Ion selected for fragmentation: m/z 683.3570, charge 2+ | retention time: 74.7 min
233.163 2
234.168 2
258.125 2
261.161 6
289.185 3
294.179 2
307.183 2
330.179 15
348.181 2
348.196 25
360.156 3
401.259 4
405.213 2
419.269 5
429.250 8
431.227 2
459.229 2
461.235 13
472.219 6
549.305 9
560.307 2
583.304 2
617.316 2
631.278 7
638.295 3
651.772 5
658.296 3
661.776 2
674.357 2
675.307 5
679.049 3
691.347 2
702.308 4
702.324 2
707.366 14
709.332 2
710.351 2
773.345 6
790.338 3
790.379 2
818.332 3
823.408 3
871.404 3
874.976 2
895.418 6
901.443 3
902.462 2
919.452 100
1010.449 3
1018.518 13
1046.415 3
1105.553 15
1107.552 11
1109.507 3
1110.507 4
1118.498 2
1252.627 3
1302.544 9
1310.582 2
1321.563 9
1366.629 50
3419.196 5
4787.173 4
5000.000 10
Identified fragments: 289.185 (y3 +AAK), 461.235 (y5 +GD), 560.307 (y6 +V), 707.366 (y7 +F), 919.452 (y9 +PD), 1018.518 (y10 +V), 1105.553 (y11 +S), 1252.627 (y12 +F), 261.161 (b2 +LF), 348.196 (b3 +S), 901.443 (y9-H2O), 330.179 (b3-H2O), 429.250 (b4-H2O), 233.163 (a2), 674.357 (precursor-H2O(2+)), 360.156 (internal PDF), 431.227 (internal FSVP)
Top hit: LFSVPDFVGDAAK, 99%
Chemical formula: C64H96N14O19; Calculated monoisotopic mass: 1364.6976 Da; Precursor mass error: +1.3 ppm; Share of listed intensity explained: 50%; Bond coverage: 8 of 12; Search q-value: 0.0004; Observed mass: 1364.699 Da

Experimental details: Organism: Adineta vaga. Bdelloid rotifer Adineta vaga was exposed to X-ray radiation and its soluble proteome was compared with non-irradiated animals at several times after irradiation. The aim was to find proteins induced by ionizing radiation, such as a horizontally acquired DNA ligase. Recorded for this sample: material: whole animal soluble protein extract. The digestion used trypsin. The spectra were recorded on timsTOF Pro.